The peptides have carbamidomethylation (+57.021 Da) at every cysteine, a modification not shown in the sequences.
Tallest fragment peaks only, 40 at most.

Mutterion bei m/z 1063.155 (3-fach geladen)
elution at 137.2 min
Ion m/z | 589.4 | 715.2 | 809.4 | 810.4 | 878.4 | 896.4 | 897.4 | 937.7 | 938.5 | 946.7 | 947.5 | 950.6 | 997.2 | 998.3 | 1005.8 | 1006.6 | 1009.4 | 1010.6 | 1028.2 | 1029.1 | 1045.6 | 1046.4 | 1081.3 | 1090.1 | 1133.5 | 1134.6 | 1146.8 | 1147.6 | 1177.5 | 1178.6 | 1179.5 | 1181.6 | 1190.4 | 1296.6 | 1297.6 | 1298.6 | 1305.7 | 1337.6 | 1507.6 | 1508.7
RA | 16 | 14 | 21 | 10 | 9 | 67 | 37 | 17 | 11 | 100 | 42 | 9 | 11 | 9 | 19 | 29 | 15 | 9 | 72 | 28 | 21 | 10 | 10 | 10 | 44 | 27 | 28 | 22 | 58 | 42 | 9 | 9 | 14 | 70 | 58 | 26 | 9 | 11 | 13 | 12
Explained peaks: no assignments
Interpretation: no confident match
Observed mass: 3186.443 Da

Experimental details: Sample: Magallana gigas. Sample details: material: gill mitochondria; extract: phosphoprotein-enriched mitochondrial proteins. The digest was prepared with trypsin. Fragmentation by CID. Low-resolution MS/MS; allow 0.5 m/z on fragment masses.